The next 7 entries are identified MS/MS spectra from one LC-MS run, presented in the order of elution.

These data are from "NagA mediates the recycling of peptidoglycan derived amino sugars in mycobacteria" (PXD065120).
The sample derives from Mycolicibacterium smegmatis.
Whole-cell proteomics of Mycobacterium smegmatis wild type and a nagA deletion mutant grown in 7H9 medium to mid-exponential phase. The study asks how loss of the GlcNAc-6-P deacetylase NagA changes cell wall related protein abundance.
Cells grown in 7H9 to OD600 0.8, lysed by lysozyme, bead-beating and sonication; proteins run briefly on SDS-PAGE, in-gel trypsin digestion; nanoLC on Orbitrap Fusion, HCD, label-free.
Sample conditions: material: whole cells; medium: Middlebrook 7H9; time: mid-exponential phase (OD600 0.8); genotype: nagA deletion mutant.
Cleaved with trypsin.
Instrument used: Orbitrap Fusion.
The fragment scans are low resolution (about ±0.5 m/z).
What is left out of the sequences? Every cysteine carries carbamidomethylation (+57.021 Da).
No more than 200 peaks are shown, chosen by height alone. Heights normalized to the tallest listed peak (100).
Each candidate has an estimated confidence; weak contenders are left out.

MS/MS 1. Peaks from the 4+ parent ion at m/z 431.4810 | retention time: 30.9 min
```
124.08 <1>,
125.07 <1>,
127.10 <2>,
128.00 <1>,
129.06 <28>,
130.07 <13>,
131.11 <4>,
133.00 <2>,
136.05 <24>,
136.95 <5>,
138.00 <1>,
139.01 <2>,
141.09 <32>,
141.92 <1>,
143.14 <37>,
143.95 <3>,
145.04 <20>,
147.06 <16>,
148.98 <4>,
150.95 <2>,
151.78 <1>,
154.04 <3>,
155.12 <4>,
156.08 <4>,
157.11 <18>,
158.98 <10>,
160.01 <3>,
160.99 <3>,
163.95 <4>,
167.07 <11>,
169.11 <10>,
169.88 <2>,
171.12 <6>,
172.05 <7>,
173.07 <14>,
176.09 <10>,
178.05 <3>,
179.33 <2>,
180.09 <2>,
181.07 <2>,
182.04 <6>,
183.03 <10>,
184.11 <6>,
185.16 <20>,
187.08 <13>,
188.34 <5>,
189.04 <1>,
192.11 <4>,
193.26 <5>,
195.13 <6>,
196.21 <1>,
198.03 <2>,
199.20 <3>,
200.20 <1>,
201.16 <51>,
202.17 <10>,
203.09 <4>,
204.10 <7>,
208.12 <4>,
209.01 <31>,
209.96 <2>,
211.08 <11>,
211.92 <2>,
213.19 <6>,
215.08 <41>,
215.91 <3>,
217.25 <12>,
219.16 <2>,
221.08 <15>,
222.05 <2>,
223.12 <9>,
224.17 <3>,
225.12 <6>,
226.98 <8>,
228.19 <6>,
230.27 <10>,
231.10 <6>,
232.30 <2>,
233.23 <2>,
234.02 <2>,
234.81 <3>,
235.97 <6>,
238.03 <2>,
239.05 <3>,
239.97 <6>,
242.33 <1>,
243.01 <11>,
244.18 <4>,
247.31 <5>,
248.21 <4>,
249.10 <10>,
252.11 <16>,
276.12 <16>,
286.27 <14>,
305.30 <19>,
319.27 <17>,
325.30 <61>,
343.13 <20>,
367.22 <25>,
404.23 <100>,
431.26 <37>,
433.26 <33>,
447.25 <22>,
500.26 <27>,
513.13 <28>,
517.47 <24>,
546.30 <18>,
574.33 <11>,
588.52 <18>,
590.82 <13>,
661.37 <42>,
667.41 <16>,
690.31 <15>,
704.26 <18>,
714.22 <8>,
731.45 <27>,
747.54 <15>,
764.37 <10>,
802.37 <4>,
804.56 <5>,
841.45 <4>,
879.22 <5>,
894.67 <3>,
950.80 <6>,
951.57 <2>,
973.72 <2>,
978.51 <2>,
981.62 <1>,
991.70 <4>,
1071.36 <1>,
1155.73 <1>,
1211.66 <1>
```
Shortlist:
1. LDFGIGSGSRPGHPVAR (85%)
2. another sequence or form (15%)
Molecular formula: C75H119N25O22 | Monoisotopic mass: 1721.8962 Da
What each peak is:
157.11 y1-H2O
201.16 a2
211.08 b2-H2O
367.22 y7^2+
517.47 y10^2+
546.30 b5
690.31 b7
747.54 b8

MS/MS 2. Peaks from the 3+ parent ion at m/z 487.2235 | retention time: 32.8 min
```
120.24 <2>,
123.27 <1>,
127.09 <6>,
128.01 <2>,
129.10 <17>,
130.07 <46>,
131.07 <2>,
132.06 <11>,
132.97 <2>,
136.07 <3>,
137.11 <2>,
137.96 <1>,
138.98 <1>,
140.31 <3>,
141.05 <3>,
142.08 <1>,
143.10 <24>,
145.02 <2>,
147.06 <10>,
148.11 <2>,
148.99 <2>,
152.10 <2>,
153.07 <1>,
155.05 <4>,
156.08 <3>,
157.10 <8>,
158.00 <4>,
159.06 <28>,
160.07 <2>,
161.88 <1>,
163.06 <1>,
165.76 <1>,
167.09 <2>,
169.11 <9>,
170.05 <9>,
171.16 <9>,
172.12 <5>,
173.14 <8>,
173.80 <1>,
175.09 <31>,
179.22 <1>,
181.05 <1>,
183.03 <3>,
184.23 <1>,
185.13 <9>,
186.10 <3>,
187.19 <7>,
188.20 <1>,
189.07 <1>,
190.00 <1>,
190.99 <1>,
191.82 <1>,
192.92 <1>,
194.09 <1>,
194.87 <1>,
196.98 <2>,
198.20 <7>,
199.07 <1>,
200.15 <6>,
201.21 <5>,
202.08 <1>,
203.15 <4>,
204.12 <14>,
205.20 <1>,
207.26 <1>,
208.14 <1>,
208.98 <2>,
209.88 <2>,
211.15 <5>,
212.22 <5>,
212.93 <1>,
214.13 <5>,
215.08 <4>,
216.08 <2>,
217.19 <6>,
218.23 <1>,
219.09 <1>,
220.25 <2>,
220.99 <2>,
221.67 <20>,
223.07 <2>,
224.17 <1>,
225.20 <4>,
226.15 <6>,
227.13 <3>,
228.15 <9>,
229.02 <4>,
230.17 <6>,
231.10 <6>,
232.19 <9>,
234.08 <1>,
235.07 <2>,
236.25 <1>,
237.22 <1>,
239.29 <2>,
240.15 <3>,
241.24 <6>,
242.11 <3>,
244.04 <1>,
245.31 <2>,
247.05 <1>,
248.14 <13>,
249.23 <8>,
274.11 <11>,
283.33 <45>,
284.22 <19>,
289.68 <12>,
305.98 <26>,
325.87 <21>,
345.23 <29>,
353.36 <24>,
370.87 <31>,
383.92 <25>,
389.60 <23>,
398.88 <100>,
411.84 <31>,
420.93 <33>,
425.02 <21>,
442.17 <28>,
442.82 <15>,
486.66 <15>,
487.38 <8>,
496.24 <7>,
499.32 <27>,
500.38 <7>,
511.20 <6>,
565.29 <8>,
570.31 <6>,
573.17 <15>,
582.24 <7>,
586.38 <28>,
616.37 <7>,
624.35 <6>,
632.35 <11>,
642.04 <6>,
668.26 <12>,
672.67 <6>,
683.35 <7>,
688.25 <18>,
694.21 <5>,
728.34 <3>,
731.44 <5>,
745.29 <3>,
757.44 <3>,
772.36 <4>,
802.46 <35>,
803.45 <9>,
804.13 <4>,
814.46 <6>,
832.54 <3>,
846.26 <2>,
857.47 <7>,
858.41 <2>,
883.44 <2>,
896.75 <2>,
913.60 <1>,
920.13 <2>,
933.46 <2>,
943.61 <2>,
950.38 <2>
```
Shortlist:
1. DGDREDWSGPAVR (99%)
Molecular formula: C60H90N20O23 | Monoisotopic mass: 1458.6488 Da
What each peak is:
145.02 a2
155.05 b2-H2O
157.10 y1-H2O
159.06 imm W
173.14 b2 or y3^2+
175.09 y1
221.67 y4^2+
274.11 y2
345.23 y3
442.17 y4
499.32 y5
500.38 y5 isotope
573.17 b5
586.38 y6
688.25 b6
772.36 y7

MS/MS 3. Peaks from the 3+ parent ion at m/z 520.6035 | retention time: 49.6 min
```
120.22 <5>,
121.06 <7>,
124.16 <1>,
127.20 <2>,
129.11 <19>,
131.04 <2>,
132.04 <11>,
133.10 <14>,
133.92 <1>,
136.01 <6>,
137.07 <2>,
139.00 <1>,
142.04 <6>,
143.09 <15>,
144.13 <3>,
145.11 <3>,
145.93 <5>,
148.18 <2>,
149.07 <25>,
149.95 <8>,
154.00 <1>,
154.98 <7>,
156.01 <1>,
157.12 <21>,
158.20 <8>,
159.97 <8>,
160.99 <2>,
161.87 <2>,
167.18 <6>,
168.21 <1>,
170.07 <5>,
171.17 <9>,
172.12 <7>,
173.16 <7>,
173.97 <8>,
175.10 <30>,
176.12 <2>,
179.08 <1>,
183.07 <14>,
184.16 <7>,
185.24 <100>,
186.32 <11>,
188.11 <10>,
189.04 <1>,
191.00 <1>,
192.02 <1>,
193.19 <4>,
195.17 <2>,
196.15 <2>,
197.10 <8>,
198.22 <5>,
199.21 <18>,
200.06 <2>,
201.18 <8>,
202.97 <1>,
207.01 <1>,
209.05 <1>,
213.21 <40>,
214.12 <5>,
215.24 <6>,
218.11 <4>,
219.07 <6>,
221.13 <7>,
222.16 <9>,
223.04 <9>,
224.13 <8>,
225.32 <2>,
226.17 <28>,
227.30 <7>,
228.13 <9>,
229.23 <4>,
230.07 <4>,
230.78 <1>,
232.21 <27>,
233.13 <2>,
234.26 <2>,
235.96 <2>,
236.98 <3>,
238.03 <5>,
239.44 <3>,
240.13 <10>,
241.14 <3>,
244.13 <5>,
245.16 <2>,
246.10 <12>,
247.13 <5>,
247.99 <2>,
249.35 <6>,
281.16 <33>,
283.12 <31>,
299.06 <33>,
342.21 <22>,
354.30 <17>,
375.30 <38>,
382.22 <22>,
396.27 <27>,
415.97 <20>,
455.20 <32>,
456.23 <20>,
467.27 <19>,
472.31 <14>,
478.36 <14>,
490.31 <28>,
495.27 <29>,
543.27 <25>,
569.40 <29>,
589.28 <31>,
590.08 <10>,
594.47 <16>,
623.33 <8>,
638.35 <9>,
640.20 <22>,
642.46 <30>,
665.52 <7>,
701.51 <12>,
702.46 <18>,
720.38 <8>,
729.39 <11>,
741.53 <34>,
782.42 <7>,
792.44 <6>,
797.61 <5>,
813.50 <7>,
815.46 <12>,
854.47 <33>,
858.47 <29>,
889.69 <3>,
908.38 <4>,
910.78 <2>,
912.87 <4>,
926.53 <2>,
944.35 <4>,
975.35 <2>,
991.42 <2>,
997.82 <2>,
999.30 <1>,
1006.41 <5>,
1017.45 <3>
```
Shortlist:
1. RNALNCELVDSLR (99%)
Molecular formula: C63H110N22O22S | Monoisotopic mass: 1558.7886 Da
What each peak is:
129.11 a1
157.12 y1-H2O
175.10 y1
188.11 y3^2+
228.13 b4^2+
342.21 b3
375.30 y3
455.20 b4
472.31 y4-H2O
490.31 y4
569.40 b5
589.28 y5
590.08 y5 isotope
702.46 y6
729.39 b6
858.47 b7

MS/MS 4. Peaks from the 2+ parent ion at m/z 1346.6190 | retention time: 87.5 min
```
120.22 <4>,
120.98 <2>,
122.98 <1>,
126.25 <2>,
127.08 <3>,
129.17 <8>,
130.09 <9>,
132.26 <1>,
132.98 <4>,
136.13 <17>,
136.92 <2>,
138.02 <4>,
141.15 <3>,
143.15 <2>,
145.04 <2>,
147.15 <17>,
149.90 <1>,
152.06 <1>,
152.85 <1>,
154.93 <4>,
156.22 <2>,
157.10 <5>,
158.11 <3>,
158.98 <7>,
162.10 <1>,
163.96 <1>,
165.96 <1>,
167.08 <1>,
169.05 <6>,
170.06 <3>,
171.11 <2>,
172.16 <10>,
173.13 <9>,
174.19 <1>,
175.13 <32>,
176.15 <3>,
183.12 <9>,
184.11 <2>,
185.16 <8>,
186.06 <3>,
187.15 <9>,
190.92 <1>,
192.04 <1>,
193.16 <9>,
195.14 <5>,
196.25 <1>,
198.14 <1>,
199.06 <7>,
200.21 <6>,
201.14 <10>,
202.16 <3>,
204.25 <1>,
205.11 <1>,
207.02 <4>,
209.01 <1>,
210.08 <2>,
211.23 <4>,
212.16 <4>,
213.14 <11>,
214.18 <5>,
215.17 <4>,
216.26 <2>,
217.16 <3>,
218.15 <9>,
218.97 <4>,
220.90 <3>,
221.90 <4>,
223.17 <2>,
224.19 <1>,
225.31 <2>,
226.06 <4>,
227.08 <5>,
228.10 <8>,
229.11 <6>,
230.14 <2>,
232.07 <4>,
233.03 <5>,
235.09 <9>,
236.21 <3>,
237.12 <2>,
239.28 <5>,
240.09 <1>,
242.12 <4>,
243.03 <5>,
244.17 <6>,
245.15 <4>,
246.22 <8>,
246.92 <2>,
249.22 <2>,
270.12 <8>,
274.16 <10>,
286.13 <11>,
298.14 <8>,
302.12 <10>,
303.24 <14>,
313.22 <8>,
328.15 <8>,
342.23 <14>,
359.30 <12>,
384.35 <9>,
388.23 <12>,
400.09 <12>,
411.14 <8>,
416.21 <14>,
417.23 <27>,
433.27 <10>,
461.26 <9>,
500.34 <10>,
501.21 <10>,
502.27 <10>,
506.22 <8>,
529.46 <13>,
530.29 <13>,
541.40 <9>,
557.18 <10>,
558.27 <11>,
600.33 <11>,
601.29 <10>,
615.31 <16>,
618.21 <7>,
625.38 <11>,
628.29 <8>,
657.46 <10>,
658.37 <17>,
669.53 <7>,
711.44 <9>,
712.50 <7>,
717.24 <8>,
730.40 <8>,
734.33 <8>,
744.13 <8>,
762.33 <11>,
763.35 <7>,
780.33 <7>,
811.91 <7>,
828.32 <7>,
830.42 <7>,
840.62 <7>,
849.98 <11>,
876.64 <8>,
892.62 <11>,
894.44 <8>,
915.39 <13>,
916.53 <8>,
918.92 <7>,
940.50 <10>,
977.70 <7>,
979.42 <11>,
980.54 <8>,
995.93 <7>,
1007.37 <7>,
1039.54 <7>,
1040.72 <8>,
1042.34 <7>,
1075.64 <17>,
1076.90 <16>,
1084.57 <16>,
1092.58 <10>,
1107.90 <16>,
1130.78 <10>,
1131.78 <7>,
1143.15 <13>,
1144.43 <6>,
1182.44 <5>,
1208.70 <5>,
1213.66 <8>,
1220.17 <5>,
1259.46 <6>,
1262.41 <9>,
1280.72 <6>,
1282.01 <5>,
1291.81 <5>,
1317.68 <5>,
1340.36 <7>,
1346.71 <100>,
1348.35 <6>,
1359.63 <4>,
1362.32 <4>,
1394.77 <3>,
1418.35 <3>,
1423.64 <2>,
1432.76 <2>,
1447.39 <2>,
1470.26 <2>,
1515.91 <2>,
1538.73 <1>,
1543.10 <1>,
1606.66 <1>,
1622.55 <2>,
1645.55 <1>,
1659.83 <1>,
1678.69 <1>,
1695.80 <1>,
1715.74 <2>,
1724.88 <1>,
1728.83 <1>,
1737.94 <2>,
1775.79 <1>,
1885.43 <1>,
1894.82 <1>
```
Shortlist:
1. SGGYGGPGFGGLVYTDDLSSM[Oxidation]GAINQR (99%)
Molecular formula: C115H174N32O41S | Monoisotopic mass: 2691.2235 Da
What each peak is:
120.22 imm F
127.08 b2-H2O
136.13 imm Y
145.04 b2
157.10 y1-H2O
175.13 y1
303.24 y2
417.23 y3
461.26 b6-H2O
558.27 b7-H2O
615.31 b8-H2O
658.37 y6
762.33 b9-H2O
780.33 b9
892.62 y8
894.44 b11
979.42 y9
980.54 y9 isotope
1007.37 b12
1092.58 y10
1423.64 y13
1695.80 b18-H2O
1894.82 y18-H2O

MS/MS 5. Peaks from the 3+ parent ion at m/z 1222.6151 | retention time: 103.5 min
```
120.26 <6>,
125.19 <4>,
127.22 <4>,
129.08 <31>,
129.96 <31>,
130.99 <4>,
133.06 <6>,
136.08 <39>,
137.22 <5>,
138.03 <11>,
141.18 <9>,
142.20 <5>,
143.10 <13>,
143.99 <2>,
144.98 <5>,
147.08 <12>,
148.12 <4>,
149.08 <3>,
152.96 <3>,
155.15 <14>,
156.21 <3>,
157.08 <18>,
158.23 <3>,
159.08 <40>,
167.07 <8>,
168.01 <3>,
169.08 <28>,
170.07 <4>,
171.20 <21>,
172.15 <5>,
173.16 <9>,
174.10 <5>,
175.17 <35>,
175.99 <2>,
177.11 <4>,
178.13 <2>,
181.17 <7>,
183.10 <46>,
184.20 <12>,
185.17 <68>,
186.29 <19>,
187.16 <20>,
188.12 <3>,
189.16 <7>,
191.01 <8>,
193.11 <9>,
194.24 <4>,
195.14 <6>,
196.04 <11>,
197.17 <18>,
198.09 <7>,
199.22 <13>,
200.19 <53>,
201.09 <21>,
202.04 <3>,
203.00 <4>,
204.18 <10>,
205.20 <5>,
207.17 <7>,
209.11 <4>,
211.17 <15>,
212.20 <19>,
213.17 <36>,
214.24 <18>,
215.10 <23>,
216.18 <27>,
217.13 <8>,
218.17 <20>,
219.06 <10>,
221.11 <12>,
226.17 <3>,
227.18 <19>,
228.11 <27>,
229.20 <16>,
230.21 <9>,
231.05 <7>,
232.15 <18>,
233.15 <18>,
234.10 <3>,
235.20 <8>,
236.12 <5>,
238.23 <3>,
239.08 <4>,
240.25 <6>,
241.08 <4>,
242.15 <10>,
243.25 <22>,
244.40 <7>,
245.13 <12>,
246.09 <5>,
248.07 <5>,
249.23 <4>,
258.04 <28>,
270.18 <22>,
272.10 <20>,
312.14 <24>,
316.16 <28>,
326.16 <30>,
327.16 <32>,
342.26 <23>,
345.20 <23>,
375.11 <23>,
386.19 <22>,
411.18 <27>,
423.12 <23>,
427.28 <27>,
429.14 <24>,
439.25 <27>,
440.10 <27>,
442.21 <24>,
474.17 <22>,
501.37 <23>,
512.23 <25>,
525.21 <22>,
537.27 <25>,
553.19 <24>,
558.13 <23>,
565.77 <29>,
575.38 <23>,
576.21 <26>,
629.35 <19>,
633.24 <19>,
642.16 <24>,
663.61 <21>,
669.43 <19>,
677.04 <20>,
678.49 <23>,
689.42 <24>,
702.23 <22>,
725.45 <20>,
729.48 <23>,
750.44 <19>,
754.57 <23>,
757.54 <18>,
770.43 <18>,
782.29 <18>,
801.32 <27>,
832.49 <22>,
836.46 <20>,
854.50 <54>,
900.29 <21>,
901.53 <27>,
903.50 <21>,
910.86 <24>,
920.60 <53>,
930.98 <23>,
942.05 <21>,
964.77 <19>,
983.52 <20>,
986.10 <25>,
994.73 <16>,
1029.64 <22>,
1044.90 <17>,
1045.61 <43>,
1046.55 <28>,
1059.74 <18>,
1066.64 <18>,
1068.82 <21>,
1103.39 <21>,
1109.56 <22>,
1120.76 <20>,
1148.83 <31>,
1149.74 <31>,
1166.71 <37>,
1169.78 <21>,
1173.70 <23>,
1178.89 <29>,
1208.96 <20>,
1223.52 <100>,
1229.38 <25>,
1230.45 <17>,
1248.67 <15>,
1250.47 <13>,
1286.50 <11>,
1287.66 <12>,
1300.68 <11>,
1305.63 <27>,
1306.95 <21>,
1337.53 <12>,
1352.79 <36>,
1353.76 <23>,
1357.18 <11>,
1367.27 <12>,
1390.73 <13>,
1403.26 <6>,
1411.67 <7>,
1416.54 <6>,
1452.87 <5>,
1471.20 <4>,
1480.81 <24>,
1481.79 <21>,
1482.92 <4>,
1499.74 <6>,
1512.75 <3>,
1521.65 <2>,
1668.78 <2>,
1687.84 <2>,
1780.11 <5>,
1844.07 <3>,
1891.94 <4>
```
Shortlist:
1. VIEPLTEAGFDVVCPSLPGYGFSGKPTTTGWGIGR (90%)
Molecular formula: C167H253N41O50S | Monoisotopic mass: 3664.8236 Da
What each peak is:
120.26 imm F
136.08 imm Y
157.08 y1-H2O
159.08 imm W
173.16 y3^2+
175.17 y1
185.17 a2
195.14 b2-H2O
213.17 b2
232.15 y2
327.16 y3-H2O or b6^2+
342.26 b3
345.20 y3
439.25 b4
782.29 b7
1045.61 y10
1046.55 y10 isotope
1059.74 y21-H2O^2+
1068.82 y21^2+
1148.83 y22^2+
1173.70 y11
1300.68 y13-NH3
1305.63 y25^2+
1512.75 b14-H2O
1521.65 y15

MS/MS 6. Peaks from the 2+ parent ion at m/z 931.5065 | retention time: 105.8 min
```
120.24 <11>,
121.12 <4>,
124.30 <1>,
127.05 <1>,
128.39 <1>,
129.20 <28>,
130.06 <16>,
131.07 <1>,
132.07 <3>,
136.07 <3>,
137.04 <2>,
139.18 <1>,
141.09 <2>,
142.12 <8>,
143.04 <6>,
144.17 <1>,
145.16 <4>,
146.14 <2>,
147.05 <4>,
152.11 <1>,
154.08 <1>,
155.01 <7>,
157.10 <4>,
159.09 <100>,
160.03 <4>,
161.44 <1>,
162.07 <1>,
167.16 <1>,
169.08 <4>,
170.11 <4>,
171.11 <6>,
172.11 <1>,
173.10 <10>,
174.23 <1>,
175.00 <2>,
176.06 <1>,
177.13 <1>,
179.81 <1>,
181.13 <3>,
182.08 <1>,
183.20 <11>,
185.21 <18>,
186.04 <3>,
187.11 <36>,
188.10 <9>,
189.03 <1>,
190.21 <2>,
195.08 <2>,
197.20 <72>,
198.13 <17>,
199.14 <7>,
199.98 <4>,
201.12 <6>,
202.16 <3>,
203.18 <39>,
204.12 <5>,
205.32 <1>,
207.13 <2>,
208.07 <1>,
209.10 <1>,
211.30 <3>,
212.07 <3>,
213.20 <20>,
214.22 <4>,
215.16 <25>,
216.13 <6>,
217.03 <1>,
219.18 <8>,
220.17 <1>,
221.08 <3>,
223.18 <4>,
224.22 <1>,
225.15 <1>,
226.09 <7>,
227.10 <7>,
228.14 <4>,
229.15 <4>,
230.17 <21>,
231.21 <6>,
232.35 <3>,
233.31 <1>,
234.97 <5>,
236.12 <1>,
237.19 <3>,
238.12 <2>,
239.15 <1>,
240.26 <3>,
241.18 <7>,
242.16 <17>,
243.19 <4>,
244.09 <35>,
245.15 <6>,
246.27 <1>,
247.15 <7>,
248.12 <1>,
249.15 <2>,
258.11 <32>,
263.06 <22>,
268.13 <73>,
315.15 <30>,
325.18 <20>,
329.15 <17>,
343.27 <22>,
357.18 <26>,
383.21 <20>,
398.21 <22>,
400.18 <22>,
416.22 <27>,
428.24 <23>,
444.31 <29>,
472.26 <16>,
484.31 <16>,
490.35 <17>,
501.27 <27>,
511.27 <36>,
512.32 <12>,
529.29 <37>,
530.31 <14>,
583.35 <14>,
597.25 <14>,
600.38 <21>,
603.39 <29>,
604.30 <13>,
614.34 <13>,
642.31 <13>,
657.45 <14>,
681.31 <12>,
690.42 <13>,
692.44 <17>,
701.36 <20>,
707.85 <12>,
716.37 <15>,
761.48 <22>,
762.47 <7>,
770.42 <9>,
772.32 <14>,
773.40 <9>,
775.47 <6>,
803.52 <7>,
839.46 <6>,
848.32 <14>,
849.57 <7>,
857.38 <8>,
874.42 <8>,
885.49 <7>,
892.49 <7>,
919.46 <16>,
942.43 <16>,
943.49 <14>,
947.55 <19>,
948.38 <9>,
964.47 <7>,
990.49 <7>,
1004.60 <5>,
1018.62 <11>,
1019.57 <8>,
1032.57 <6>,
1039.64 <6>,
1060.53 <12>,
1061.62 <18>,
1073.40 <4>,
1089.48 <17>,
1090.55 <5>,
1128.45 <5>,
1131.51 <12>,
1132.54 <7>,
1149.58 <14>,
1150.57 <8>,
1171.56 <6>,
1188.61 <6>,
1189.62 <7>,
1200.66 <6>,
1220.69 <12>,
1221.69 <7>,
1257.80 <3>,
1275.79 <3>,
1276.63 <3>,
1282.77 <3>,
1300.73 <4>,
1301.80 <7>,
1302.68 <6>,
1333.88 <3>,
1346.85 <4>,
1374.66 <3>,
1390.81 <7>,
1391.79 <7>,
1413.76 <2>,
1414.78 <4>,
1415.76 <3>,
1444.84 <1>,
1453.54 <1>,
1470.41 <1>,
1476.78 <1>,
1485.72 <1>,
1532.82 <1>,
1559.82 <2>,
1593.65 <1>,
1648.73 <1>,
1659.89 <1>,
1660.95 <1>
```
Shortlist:
1. ITAWGLAGEASLKDFVLA (99%)
Molecular formula: C87H136N20O25 | Monoisotopic mass: 1860.9985 Da
What each peak is:
120.24 imm F
159.09 imm W
185.21 y2-H2O
187.11 a2
197.20 b2-H2O
203.18 y2
215.16 b2
258.11 a3
268.13 b3-H2O
444.31 a4
472.26 b4
501.27 a5
511.27 b5-H2O
512.32 b5-H2O isotope
529.29 b5
530.31 b5 isotope
614.34 a6
642.31 b6
692.44 y6
770.42 b8
892.49 y8
1039.64 b11-H2O
1149.58 y11
1150.57 y11 isotope
1220.69 y12
1221.69 y12 isotope
1333.88 y13
1390.81 y14
1391.79 y14 isotope
1413.76 b14

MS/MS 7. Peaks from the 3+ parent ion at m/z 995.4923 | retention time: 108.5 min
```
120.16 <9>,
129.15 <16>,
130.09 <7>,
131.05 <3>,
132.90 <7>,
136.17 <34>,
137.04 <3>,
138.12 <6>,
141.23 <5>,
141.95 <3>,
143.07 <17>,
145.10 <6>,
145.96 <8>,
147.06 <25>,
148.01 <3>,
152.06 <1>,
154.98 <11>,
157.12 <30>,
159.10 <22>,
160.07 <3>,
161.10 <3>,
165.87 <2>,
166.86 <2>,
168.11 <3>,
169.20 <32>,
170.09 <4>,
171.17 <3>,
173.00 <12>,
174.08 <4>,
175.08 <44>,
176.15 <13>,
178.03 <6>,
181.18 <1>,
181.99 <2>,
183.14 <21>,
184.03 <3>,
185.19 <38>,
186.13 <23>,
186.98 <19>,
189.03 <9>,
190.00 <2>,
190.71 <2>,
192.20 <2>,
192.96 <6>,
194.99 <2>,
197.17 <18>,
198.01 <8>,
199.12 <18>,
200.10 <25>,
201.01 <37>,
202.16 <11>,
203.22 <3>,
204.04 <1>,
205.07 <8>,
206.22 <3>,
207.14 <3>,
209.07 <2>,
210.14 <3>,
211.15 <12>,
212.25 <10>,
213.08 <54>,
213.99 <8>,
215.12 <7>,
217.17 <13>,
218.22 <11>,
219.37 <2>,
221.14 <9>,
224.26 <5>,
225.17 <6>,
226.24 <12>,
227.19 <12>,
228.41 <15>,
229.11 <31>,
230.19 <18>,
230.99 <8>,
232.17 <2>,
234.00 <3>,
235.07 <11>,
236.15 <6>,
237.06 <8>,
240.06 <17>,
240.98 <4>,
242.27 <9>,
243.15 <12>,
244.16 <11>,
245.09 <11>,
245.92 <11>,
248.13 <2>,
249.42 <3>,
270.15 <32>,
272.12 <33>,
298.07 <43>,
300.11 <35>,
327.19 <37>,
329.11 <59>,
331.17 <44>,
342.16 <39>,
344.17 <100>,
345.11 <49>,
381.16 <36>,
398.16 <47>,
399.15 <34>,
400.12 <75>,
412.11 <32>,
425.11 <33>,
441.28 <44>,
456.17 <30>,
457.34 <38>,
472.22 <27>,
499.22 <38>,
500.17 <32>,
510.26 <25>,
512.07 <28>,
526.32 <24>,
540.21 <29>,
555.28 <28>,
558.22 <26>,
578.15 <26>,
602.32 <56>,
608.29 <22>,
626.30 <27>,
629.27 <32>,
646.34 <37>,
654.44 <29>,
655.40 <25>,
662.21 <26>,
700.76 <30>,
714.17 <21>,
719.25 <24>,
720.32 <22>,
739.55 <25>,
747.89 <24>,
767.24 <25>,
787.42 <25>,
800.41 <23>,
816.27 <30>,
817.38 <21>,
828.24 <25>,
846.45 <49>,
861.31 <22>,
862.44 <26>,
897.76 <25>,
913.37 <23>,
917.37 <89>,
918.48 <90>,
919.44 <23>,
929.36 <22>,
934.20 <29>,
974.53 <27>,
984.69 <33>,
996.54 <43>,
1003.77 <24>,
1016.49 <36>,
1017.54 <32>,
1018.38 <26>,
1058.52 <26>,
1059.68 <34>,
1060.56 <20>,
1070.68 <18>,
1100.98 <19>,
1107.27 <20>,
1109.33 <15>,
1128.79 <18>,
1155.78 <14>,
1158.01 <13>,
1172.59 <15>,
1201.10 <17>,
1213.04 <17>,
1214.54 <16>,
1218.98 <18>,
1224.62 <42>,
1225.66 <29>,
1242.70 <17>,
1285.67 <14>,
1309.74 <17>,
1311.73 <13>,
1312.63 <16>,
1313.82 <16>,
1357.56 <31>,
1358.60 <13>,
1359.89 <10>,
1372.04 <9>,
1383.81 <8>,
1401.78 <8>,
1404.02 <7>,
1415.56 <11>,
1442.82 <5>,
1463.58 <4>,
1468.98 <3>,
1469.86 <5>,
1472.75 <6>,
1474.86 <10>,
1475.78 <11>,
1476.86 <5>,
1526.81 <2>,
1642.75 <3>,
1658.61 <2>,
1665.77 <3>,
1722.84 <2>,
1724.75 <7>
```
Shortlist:
1. LDDLPVLYELAAEAGGPDEVAEADAELAK (99%)
Molecular formula: C131H206N30O49 | Monoisotopic mass: 2983.4550 Da
What each peak is:
129.15 y1-H2O
136.17 imm Y
147.06 y1
200.10 y2-H2O
211.15 b2-H2O
229.11 b2
331.17 y3
344.17 b3
457.34 b4
526.32 a5
646.34 y6
846.45 y8
917.37 y9
1016.49 y10
1058.52 b9
1224.62 b11-H2O
1225.66 b11-H2O isotope
1242.70 b11
1285.67 a12
1357.56 y13
1358.60 y13 isotope
1442.82 b13